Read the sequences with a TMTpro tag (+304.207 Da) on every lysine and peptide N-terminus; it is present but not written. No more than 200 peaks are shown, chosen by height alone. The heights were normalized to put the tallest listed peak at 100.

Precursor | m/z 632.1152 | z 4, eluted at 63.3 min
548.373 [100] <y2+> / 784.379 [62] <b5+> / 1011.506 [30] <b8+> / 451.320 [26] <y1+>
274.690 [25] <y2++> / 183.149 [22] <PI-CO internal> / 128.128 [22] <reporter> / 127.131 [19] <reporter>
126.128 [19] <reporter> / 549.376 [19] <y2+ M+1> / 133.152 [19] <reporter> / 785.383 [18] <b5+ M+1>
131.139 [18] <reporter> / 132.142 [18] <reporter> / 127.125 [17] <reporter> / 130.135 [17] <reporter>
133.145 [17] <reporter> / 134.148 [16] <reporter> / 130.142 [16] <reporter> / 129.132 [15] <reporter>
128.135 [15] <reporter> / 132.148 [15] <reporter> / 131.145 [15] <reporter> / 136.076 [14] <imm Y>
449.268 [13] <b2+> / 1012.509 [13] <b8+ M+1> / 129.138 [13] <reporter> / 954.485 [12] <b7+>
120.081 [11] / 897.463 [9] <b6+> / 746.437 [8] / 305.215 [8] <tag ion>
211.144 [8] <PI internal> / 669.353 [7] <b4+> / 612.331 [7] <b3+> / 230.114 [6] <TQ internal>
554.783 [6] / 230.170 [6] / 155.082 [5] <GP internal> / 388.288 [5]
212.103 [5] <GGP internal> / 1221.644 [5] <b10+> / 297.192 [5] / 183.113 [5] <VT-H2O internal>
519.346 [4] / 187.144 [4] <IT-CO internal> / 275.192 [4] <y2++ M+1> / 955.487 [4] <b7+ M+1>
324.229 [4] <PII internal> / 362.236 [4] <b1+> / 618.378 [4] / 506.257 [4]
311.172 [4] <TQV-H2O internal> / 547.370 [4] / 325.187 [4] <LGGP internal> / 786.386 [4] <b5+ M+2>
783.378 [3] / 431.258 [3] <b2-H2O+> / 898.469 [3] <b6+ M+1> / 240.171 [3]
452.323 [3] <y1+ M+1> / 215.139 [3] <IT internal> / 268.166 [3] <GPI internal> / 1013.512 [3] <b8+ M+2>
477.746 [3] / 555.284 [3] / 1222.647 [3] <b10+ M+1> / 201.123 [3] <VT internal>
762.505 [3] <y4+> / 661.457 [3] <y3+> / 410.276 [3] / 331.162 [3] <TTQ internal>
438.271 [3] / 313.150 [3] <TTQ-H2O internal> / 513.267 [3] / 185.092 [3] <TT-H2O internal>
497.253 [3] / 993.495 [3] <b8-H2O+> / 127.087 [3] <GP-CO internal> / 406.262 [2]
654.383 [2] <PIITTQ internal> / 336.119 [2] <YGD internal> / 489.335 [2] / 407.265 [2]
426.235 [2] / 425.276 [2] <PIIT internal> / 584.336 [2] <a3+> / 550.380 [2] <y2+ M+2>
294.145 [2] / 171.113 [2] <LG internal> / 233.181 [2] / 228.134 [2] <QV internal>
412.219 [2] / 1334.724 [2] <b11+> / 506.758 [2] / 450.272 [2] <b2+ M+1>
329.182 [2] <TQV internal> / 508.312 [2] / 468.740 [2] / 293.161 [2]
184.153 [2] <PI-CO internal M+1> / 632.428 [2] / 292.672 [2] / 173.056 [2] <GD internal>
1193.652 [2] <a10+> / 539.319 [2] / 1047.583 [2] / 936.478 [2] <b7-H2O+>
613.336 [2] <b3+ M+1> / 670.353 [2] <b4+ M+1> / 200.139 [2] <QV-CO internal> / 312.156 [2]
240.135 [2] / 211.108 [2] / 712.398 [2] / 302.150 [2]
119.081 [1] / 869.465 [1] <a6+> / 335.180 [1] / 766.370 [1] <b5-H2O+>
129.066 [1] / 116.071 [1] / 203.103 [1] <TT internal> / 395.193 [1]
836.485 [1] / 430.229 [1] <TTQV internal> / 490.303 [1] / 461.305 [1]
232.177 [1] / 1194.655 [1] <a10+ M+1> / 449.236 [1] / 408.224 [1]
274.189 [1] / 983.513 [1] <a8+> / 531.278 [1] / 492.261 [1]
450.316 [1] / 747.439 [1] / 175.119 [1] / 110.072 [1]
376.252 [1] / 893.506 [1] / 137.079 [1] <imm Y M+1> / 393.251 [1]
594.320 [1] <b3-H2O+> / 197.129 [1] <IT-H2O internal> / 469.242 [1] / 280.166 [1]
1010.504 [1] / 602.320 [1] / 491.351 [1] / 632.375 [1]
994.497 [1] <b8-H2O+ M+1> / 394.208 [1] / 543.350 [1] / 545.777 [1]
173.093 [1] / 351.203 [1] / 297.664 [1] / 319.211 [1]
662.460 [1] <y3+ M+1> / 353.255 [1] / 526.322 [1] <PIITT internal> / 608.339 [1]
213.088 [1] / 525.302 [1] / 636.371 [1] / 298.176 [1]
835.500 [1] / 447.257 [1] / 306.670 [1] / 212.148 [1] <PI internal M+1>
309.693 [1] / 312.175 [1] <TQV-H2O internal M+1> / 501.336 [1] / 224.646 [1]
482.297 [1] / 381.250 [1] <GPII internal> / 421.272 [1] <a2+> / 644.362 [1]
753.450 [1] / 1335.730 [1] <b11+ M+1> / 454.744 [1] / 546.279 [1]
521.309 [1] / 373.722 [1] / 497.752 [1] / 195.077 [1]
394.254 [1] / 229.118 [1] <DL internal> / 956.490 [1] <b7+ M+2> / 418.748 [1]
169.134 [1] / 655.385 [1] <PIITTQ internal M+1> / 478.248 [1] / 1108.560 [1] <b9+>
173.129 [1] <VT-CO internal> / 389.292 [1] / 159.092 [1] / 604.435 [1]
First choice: GSYGDLGGPIITTQVTIPK
Estimated probability: 0.99
Modified residues: only the fixed ones; Theoretical neutral mass: 2524.4398 Da; Precursor mass error: -3.2 ppm; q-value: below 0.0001; Protein's organism: Homo sapiens; Order not fixed by the main ion series: T12-V15

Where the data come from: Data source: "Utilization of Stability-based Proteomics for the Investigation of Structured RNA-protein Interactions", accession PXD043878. This one is from Homo sapiens. Conditions of this sample: strain: LNCaP; material: nuclear lysate. The digesting enzyme was trypsin. Instrument: Orbitrap Exploris 480 (fragmentation by HCD).